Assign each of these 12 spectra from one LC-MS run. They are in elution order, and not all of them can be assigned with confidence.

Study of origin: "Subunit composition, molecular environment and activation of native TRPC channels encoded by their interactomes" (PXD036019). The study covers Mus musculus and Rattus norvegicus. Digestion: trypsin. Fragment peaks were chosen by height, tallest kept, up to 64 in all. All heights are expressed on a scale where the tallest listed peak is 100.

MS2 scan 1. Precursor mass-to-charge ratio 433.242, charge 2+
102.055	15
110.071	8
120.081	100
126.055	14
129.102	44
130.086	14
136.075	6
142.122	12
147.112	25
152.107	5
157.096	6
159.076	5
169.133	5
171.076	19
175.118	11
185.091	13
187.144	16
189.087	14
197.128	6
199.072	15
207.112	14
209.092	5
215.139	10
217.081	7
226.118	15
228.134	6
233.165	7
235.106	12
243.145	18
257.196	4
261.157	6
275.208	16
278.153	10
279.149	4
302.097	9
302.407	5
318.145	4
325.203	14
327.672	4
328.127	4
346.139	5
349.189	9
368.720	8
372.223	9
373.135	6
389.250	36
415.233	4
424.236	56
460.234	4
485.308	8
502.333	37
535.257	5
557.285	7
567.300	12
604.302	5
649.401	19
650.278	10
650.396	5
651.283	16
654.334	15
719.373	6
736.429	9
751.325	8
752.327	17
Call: ESFLNKK
Conf.: very high
Assignments:
102.055	15	a1
110.071	8	?
120.081	100	F immonium
126.055	14	?
129.102	44	y1-H2O
130.086	14	y1-NH3
136.075	6	?
142.122	12	?
147.112	25	y1
152.107	5	?
157.096	6	?
159.076	5	?
169.133	5	?
171.076	19	?
175.118	11	?
185.091	13	?
187.144	16	?
189.087	14	a2
197.128	6	?
199.072	15	b2-H2O
207.112	14	internal SF-CO
209.092	5	?
215.139	10	?
217.081	7	b2
226.118	15	?
228.134	6	internal LN
233.165	7	internal FL-CO
235.106	12	internal SF
243.145	18	internal NK
257.196	4	y2-H2O
261.157	6	internal FL
275.208	16	y2
278.153	10	?
279.149	4	?
302.097	9	?
302.407	5	?
318.145	4	?
325.203	14	y5²⁺
327.672	4	?
328.127	4	?
346.139	5	b3-H2O
349.189	9	?
368.720	8	y6²⁺
372.223	9	y3-NH3
373.135	6	?
389.250	36	y3
415.233	4	?
424.236	56	parent-H2O²⁺
460.234	4	?
485.308	8	y4-NH3
502.333	37	y4
535.257	5	?
557.285	7	?
567.300	12	?
604.302	5	?
649.401	19	y5
650.278	10	?
650.396	5	y5 M+1
651.283	16	?
654.334	15	?
719.373	6	b6
736.429	9	y6
751.325	8	?
752.327	17	?

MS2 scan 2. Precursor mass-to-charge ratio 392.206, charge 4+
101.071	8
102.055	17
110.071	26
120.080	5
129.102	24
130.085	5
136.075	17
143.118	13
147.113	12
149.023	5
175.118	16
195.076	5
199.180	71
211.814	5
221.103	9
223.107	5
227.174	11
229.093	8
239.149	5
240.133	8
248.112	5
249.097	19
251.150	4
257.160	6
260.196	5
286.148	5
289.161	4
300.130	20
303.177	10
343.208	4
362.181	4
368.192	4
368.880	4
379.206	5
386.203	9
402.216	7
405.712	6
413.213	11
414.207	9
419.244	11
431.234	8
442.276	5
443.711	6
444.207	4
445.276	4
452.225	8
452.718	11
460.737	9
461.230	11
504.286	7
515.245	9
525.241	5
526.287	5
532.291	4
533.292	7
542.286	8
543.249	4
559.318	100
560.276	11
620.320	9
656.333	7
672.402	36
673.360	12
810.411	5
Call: KQEELQHLEQQR
Conf.: very high
Assignments:
101.071	8	Q immonium
102.055	17	E immonium
110.071	26	H immonium
120.080	5	b2-H2O²⁺
129.102	24	?
130.085	5	?
136.075	17	?
143.118	13	?
147.113	12	?
149.023	5	?
175.118	16	y1
195.076	5	?
199.180	71	?
211.814	5	?
221.103	9	?
223.107	5	?
227.174	11	?
229.093	8	?
239.149	5	b2-H2O
240.133	8	b2-NH3
248.112	5	?
249.097	19	?
251.150	4	?
257.160	6	b2
260.196	5	?
286.148	5	y2-NH3
289.161	4	?
300.130	20	?
303.177	10	y2
343.208	4	?
362.181	4	?
368.192	4	b3-H2O
368.880	4	?
379.206	5	internal LQH
386.203	9	b3
402.216	7	?
405.712	6	y6²⁺
413.213	11	?
414.207	9	y3-NH3
419.244	11	?
431.234	8	y3
442.276	5	?
443.711	6	?
444.207	4	?
445.276	4	?
452.225	8	?
452.718	11	?
460.737	9	y7-H2O²⁺
461.230	11	y7-NH3²⁺
504.286	7	?
515.245	9	b4
525.241	5	?
526.287	5	y8²⁺
532.291	4	?
533.292	7	?
542.286	8	?
543.249	4	y4-NH3
559.318	100	?
560.276	11	y4
620.320	9	?
656.333	7	y5-NH3
672.402	36	?
673.360	12	y5
810.411	5	?

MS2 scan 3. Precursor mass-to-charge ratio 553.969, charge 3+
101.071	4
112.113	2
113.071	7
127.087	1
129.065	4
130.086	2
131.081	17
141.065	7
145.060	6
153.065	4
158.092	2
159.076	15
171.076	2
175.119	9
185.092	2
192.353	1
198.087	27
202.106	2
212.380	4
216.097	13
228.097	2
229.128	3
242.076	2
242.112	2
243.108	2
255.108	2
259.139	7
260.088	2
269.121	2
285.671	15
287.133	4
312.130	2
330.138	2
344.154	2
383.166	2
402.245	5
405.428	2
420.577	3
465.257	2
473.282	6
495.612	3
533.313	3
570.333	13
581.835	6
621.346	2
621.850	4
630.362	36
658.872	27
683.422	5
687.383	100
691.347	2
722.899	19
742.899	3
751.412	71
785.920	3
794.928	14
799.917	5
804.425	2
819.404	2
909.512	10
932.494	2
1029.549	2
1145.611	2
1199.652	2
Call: ASGAGGPPRPELPAGVAR
Conf.: very high
Assignments:
101.071	4	internal GA-CO
112.113	2	?
113.071	7	?
127.087	1	?
129.065	4	internal GA
130.086	2	?
131.081	17	a2
141.065	7	b2-H2O
145.060	6	internal SG
153.065	4	?
158.092	2	y1-NH3
159.076	15	b2
171.076	2	?
175.119	9	y1
185.092	2	?
192.353	1	?
198.087	27	b3-H2O
202.106	2	?
212.380	4	?
216.097	13	b3
228.097	2	?
229.128	3	y2-NH3
242.076	2	?
242.112	2	?
243.108	2	internal GAGG
255.108	2	?
259.139	7	a4
260.088	2	?
269.121	2	b4-H2O
285.671	15	y6²⁺
287.133	4	b4
312.130	2	?
330.138	2	?
344.154	2	b5
383.166	2	b6-H2O
402.245	5	y4
405.428	2	?
420.577	3	?
465.257	2	?
473.282	6	y5
495.612	3	?
533.313	3	y10²⁺
570.333	13	y6
581.835	6	y11²⁺
621.346	2	?
621.850	4	y12-NH3²⁺
630.362	36	y12²⁺
658.872	27	y13²⁺
683.422	5	y7
687.383	100	y14²⁺
691.347	2	?
722.899	19	y15²⁺
742.899	3	y16-NH3²⁺
751.412	71	?
785.920	3	y17-H2O²⁺
794.928	14	y17²⁺
799.917	5	?
804.425	2	?
819.404	2	?
909.512	10	y9
932.494	2	?
1029.549	2	?
1145.611	2	?
1199.652	2	?

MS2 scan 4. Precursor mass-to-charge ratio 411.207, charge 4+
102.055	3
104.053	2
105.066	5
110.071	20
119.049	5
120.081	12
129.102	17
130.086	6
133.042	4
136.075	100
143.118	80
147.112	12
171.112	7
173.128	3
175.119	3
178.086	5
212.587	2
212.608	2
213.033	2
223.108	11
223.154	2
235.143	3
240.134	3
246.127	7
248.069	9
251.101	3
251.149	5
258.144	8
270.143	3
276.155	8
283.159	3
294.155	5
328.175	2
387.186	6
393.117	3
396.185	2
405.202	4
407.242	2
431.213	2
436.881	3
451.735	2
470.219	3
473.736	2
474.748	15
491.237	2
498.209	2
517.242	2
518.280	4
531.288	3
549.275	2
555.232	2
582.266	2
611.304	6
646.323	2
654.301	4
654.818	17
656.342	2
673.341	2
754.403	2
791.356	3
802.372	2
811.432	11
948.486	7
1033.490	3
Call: GIYSC[+57.0215]IHGVHIEEK
Conf.: very high
Assignments:
102.055	3	E immonium
104.053	2	?
105.066	5	?
110.071	20	H immonium
119.049	5	?
120.081	12	?
129.102	17	y1-H2O
130.086	6	y1-NH3
133.042	4	C(cam) immonium
136.075	100	Y immonium
143.118	80	a2
147.112	12	y1
171.112	7	b2
173.128	3	?
175.119	3	?
178.086	5	?
212.587	2	?
212.608	2	?
213.033	2	?
223.108	11	internal YS-CO
223.154	2	internal IH-CO
235.143	3	?
240.134	3	?
246.127	7	?
248.069	9	internal SC[+57.0215]
251.101	3	internal YS
251.149	5	internal IH
258.144	8	y2-H2O
270.143	3	?
276.155	8	y2
283.159	3	?
294.155	5	internal HGV
328.175	2	y5²⁺
387.186	6	y3-H2O
393.117	3	?
396.185	2	?
405.202	4	y3
407.242	2	internal IHGV
431.213	2	internal HGVH
436.881	3	y11³⁺
451.735	2	?
470.219	3	?
473.736	2	?
474.748	15	y8²⁺
491.237	2	y12³⁺
498.209	2	internal SC[+57.0215]IH
517.242	2	?
518.280	4	y4
531.288	3	y9²⁺
549.275	2	?
555.232	2	?
582.266	2	?
611.304	6	y10²⁺
646.323	2	?
654.301	4	?
654.818	17	y11²⁺
656.342	2	?
673.341	2	?
754.403	2	y6
791.356	3	?
802.372	2	?
811.432	11	y7
948.486	7	y8
1033.490	3	?

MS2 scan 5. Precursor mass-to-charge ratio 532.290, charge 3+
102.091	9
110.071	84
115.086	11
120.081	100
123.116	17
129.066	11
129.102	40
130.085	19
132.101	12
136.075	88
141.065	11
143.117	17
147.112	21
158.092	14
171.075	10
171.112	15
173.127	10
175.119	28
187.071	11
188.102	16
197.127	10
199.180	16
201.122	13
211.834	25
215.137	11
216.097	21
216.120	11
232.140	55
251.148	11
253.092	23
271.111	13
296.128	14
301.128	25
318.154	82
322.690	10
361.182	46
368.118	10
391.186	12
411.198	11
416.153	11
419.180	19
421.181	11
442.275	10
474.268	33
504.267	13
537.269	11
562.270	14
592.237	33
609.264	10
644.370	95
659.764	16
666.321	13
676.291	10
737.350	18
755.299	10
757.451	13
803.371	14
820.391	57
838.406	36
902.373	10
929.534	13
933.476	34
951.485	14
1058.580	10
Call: NTALHEATLLGLEGR
Conf.: very high
Assignments:
102.091	9	?
110.071	84	H immonium
115.086	11	?
120.081	100	?
123.116	17	?
129.066	11	?
129.102	40	?
130.085	19	?
132.101	12	?
136.075	88	?
141.065	11	?
143.117	17	internal LG-CO
147.112	21	?
158.092	14	y1-NH3
171.075	10	?
171.112	15	internal LG
173.127	10	?
175.119	28	y1
187.071	11	internal EG
188.102	16	a2
197.127	10	internal TL-H2O
199.180	16	?
201.122	13	?
211.834	25	?
215.137	11	internal TL
216.097	21	b2
216.120	11	?
232.140	55	y2
251.148	11	internal LH
253.092	23	?
271.111	13	?
296.128	14	?
301.128	25	?
318.154	82	?
322.690	10	y6²⁺
361.182	46	y3
368.118	10	?
391.186	12	?
411.198	11	b8-NH3²⁺
416.153	11	?
419.180	19	?
421.181	11	?
442.275	10	?
474.268	33	y4
504.267	13	?
537.269	11	b5
562.270	14	?
592.237	33	?
609.264	10	?
644.370	95	y6
659.764	16	?
666.321	13	b6
676.291	10	?
737.350	18	b7
755.299	10	?
757.451	13	y7
803.371	14	?
820.391	57	b8-H2O
838.406	36	b8
902.373	10	?
929.534	13	y9
933.476	34	b9-H2O
951.485	14	b9
1058.580	10	y10

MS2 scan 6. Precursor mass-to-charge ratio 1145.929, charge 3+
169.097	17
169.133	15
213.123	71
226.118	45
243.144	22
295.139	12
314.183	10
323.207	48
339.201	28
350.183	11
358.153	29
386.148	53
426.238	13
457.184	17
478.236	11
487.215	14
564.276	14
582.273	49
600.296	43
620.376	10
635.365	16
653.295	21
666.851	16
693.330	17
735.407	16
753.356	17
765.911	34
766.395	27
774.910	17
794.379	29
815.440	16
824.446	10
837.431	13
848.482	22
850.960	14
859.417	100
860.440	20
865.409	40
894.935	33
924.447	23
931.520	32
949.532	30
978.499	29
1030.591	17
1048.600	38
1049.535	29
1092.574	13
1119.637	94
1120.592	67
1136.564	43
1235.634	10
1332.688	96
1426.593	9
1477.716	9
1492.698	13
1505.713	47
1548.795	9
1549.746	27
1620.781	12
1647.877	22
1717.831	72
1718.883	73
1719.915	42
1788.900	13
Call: SSSPQLPPKPSIDLTVAPAGC[+57.0215]PVSALATSQAGHPP
Conf.: very high
Assignments:
169.097	17	internal AP
169.133	15	?
213.123	71	y2
226.118	45	internal PQ
243.144	22	?
295.139	12	y6-NH3²⁺
314.183	10	?
323.207	48	internal PPK
339.201	28	internal PQL
350.183	11	y3
358.153	29	?
386.148	53	internal PAGC[+57.0215]
426.238	13	internal SPQL
457.184	17	?
478.236	11	y5
487.215	14	b5
564.276	14	?
582.273	49	b6-H2O
600.296	43	b6
620.376	10	internal PPKPSI
635.365	16	?
653.295	21	?
666.851	16	y14²⁺
693.330	17	y7
735.407	16	?
753.356	17	?
765.911	34	b15-H2O²⁺
766.395	27	b15-NH3²⁺
774.910	17	b15²⁺
794.379	29	?
815.440	16	b16-H2O²⁺
824.446	10	b16²⁺
837.431	13	?
848.482	22	?
850.960	14	b17-H2O²⁺
859.417	100	y18²⁺
860.440	20	?
865.409	40	y9
894.935	33	y19²⁺
924.447	23	?
931.520	32	?
949.532	30	?
978.499	29	y10
1030.591	17	?
1048.600	38	?
1049.535	29	y11
1092.574	13	?
1119.637	94	?
1120.592	67	?
1136.564	43	y12
1235.634	10	y13
1332.688	96	y14
1426.593	9	?
1477.716	9	?
1492.698	13	y15
1505.713	47	?
1548.795	9	b15
1549.746	27	y16
1620.781	12	y17
1647.877	22	b16
1717.831	72	y18
1718.883	73	?
1719.915	42	?
1788.900	13	y19

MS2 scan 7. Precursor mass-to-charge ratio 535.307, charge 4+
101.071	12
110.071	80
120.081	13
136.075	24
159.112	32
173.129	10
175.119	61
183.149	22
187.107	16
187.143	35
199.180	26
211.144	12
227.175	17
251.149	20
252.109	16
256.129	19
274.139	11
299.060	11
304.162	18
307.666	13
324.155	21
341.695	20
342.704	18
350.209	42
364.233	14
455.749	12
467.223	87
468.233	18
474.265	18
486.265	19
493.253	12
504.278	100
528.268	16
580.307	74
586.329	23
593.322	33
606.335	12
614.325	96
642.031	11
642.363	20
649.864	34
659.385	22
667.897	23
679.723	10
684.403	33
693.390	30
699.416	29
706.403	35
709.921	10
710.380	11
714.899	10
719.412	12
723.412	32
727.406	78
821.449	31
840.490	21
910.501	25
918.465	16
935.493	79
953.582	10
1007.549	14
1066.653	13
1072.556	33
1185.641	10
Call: TLRDQLLLLHNQLLYER
Conf.: very high
Assignments:
101.071	12	Q immonium
110.071	80	H immonium
120.081	13	?
136.075	24	Y immonium
159.112	32	?
173.129	10	?
175.119	61	y1
183.149	22	?
187.107	16	?
187.143	35	a2
199.180	26	internal LL-CO
211.144	12	?
227.175	17	internal LL
251.149	20	internal LH
252.109	16	internal HN
256.129	19	?
274.139	11	?
299.060	11	?
304.162	18	y2
307.666	13	b5²⁺
324.155	21	?
341.695	20	?
342.704	18	?
350.209	42	?
364.233	14	internal LLH
455.749	12	?
467.223	87	y3
468.233	18	y3 M+1
474.265	18	?
486.265	19	b4
493.253	12	internal LHNQ
504.278	100	?
528.268	16	y8-NH3²⁺
580.307	74	y4
586.329	23	a5
593.322	33	y9²⁺
606.335	12	?
614.325	96	b5
642.031	11	y15³⁺
642.363	20	y15³⁺ M+1
649.864	34	y10²⁺
659.385	22	b11²⁺
667.897	23	?
679.723	10	y16³⁺
684.403	33	?
693.390	30	y5
699.416	29	a6
706.403	35	y11²⁺
709.921	10	?
710.380	11	b6-NH3
714.899	10	b12-NH3²⁺
719.412	12	?
723.412	32	b12²⁺
727.406	78	b6
821.449	31	y6
840.490	21	b7
910.501	25	?
918.465	16	y7-NH3
935.493	79	y7
953.582	10	b8
1007.549	14	?
1066.653	13	b9
1072.556	33	y8
1185.641	10	y9

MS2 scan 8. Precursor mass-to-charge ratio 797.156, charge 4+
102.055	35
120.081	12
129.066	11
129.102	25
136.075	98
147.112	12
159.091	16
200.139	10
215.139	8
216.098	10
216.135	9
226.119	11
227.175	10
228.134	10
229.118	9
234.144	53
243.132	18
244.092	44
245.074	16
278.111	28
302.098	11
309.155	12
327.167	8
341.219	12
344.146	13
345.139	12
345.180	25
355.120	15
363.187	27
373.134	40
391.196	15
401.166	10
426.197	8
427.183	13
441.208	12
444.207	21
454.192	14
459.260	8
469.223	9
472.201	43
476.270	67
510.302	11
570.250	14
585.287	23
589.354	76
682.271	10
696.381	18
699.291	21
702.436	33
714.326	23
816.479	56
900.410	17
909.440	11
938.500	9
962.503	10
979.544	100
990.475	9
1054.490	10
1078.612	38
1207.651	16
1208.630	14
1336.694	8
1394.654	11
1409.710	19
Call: AGDEVLEWNGKPLPGATNEEVYNIILESK
Conf.: very high
Assignments:
102.055	35	E immonium
120.081	12	?
129.066	11	b2
129.102	25	y1-H2O
136.075	98	Y immonium
147.112	12	y1
159.091	16	W immonium
200.139	10	internal NI-CO
215.139	8	internal LE-CO
216.098	10	a3
216.135	9	y2-H2O
226.119	11	internal PGA
227.175	10	internal II
228.134	10	internal NI
229.118	9	internal EV
234.144	53	y2
243.132	18	internal LE
244.092	44	b3
245.074	16	internal DE
278.111	28	internal YN
302.098	11	internal GDE
309.155	12	?
327.167	8	internal PGAT
341.219	12	internal NII
344.146	13	internal DEV
345.139	12	a4
345.180	25	y3-H2O
355.120	15	b4-H2O
363.187	27	y3
373.134	40	b4
391.196	15	internal YNI
401.166	10	internal GDEV
426.197	8	?
427.183	13	?
441.208	12	internal PGATN
444.207	21	a5
454.192	14	b5-H2O
459.260	8	?
469.223	9	?
472.201	43	b5
476.270	67	y4
510.302	11	?
570.250	14	internal PGATNE
585.287	23	b6
589.354	76	y5
682.271	10	?
696.381	18	?
699.291	21	?
702.436	33	y6
714.326	23	b7
816.479	56	y7
900.410	17	b8
909.440	11	?
938.500	9	y25³⁺
962.503	10	?
979.544	100	y8
990.475	9	?
1054.490	10	b20²⁺
1078.612	38	y9
1207.651	16	y10
1208.630	14	?
1336.694	8	y11
1394.654	11	?
1409.710	19	b13

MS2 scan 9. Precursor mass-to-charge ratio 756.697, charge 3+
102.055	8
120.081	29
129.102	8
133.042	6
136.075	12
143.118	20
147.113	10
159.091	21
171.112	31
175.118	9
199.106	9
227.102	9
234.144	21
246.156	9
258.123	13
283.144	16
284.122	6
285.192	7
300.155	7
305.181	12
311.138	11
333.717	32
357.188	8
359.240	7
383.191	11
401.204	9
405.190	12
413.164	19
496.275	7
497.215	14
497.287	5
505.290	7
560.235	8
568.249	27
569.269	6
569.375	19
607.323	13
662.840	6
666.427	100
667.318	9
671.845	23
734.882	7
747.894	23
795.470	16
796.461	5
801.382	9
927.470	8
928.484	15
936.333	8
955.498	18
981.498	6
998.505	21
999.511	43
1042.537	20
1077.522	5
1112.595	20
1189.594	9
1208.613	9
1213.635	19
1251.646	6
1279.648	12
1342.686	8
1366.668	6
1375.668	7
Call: YFWAVPEGEFSC[+57.0215]EPPLIAR
Conf.: very high
Assignments:
102.055	8	E immonium
120.081	29	F immonium
129.102	8	?
133.042	6	C(cam) immonium
136.075	12	Y immonium
143.118	20	internal AV-CO
147.113	10	?
159.091	21	W immonium
171.112	31	internal AV
175.118	9	y1
199.106	9	internal PE-CO
227.102	9	internal PE
234.144	21	?
246.156	9	y2
258.123	13	internal WA
283.144	16	a2
284.122	6	internal PEG
285.192	7	y5²⁺
300.155	7	?
305.181	12	?
311.138	11	b2
333.717	32	y6²⁺
357.188	8	internal WAV
359.240	7	y3
383.191	11	internal VPEG
401.204	9	?
405.190	12	internal FWA
413.164	19	internal PEGE
496.275	7	?
497.215	14	b3
497.287	5	?
505.290	7	?
560.235	8	internal PEGEF
568.249	27	b4
569.269	6	?
569.375	19	y5
607.323	13	?
662.840	6	?
666.427	100	y6
667.318	9	b5
671.845	23	?
734.882	7	?
747.894	23	?
795.470	16	y7
796.461	5	y7 M+1
801.382	9	y14²⁺
927.470	8	?
928.484	15	?
936.333	8	?
955.498	18	y8
981.498	6	?
998.505	21	?
999.511	43	?
1042.537	20	y9
1077.522	5	?
1112.595	20	?
1189.594	9	y10
1208.613	9	?
1213.635	19	?
1251.646	6	?
1279.648	12	?
1342.686	8	?
1366.668	6	?
1375.668	7	y12

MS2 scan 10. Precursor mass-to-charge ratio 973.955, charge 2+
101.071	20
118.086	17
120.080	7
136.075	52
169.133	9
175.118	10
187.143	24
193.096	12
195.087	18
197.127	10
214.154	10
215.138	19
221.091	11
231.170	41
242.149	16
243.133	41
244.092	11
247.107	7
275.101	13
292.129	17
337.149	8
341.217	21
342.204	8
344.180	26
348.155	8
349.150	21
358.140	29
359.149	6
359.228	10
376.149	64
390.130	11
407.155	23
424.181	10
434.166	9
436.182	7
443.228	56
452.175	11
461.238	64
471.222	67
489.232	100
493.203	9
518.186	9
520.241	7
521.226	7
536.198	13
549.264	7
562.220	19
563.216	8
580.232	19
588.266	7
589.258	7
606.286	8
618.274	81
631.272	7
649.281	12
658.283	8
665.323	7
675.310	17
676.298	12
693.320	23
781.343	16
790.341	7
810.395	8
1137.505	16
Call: [-17.0265]-QYTIEYDQISGSGYQLV
Conf.: very high
Assignments:
101.071	20	Q immonium
118.086	17	y1
120.080	7	?
136.075	52	Y immonium
169.133	9	?
175.118	10	?
187.143	24	internal TI-CO
193.096	12	internal GY-CO
195.087	18	?
197.127	10	internal TI-H2O
214.154	10	internal QI-CO
215.138	19	internal TI
221.091	11	internal GY
231.170	41	y2
242.149	16	internal QI
243.133	41	internal IE
244.092	11	internal DQ
247.107	7	a2
275.101	13	b2
292.129	17	internal YQ
337.149	8	?
341.217	21	y3-H2O
342.204	8	y3-NH3
344.180	26	internal TIE
348.155	8	a3
349.150	21	internal GYQ
358.140	29	b3-H2O
359.149	6	b3-H2O M+1
359.228	10	y3
376.149	64	b3
390.130	11	?
407.155	23	internal YDQ
424.181	10	?
434.166	9	?
436.182	7	internal SGYQ
443.228	56	?
452.175	11	?
461.238	64	a4
471.222	67	b4-H2O
489.232	100	b4
493.203	9	?
518.186	9	?
520.241	7	internal YDQI
521.226	7	internal IEYD
536.198	13	internal EYDQ
549.264	7	?
562.220	19	?
563.216	8	?
580.232	19	?
588.266	7	?
589.258	7	?
606.286	8	?
618.274	81	b5
631.272	7	?
649.281	12	?
658.283	8	?
665.323	7	?
675.310	17	?
676.298	12	?
693.320	23	?
781.343	16	b6
790.341	7	?
810.395	8	y8
1137.505	16	b9

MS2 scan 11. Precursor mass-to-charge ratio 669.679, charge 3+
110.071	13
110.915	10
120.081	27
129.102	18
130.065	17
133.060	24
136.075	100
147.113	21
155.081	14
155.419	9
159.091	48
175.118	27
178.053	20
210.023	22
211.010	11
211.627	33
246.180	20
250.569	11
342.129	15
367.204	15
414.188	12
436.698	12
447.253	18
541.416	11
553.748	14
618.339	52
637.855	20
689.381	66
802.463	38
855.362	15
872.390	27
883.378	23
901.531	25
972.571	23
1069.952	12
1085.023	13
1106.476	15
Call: QGDIGTNWYAVLAGSLDVK
Conf.: very high
Assignments:
110.071	13	?
110.915	10	?
120.081	27	?
129.102	18	y1-H2O
130.065	17	?
133.060	24	?
136.075	100	Y immonium
147.113	21	y1
155.081	14	?
155.419	9	?
159.091	48	W immonium
175.118	27	?
178.053	20	?
210.023	22	?
211.010	11	?
211.627	33	?
246.180	20	y2
250.569	11	?
342.129	15	?
367.204	15	?
414.188	12	?
436.698	12	?
447.253	18	internal YAVL
541.416	11	?
553.748	14	?
618.339	52	y6
637.855	20	?
689.381	66	y7
802.463	38	y8
855.362	15	b8-NH3
872.390	27	b8
883.378	23	?
901.531	25	y9
972.571	23	y10
1069.952	12	?
1085.023	13	?
1106.476	15	b10

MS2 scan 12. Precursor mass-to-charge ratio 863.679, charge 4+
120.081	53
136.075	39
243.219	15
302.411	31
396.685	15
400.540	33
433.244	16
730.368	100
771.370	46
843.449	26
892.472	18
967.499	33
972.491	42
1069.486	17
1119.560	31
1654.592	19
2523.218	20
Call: SAIRDNNPVVM[+15.9949]LENELMYGVAFELPAEAQSK
Conf.: very low
Runners-up: SAIRDNNPVVMLENELM[+15.9949]YGVAFELPAEAQSK [very low]
Localization is not certain.
Assignments (top candidate):
120.081	53	F immonium
136.075	39	Y immonium
243.219	15	?
302.411	31	?
396.685	15	?
400.540	33	?
433.244	16	?
730.368	100	y7
771.370	46	b7
843.449	26	y8
892.472	18	?
967.499	33	b9
972.491	42	y9
1069.486	17	?
1119.560	31	y10
1654.592	19	?
2523.218	20	?